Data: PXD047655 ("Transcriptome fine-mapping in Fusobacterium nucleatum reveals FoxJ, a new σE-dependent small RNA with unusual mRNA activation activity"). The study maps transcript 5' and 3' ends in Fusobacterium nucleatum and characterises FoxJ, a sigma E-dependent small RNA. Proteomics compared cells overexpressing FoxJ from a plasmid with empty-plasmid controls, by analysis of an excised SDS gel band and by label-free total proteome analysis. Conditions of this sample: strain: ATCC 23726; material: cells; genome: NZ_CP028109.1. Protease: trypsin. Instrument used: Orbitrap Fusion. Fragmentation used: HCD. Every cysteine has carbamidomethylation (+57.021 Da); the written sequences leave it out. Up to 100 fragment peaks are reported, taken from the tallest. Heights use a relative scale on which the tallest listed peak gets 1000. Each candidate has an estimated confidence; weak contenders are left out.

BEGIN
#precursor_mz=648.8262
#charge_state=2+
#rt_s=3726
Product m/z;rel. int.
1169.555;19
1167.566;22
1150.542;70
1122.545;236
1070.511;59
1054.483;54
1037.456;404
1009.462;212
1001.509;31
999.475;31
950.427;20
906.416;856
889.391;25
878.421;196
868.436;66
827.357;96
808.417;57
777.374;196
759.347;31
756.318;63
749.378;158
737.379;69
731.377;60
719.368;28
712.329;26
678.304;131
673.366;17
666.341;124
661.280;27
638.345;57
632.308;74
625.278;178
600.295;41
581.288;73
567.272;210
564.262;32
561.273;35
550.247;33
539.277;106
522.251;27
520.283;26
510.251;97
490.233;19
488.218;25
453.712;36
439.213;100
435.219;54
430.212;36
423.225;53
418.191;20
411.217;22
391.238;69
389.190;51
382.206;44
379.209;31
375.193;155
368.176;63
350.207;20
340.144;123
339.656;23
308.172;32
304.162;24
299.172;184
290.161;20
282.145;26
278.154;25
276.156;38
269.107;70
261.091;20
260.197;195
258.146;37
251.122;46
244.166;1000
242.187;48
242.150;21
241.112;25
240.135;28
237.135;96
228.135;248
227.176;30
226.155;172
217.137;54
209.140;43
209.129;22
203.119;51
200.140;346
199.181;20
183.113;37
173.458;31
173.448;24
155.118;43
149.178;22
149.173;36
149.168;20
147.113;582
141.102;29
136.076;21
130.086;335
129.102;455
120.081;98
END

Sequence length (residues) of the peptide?
Its length is 10 residues.

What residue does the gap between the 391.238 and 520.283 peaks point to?
It works out to 129.045, which fits glutamate (E) (residue mass 129.043).

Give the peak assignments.
y1 = 147.113 | y2 = 260.197 | y3 = 391.238 | y4 = 520.283 | b3 = 435.219 | b4 = 564.262 | b5 = 678.304 | b5^2 = 339.656 | b6 = 777.374 | b6^2 = 389.190 | b7 = 906.416 | b7^2 = 453.712 | b8 = 1037.456 | b9 = 1150.542 | y1-18 = 129.102 | y1-17 = 130.086 | y2-18 = 242.187 | y8-17 = 1001.509 | b3-17 = 418.191 | b5-17 = 661.280 | b7-17 = 889.391 | a2 = 251.122 | a6 = 749.378 | a7 = 878.421 | a8 = 1009.462 | a9 = 1122.545 | imm(F) = 120.081

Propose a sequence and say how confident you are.
FMRENVEMLK 0.99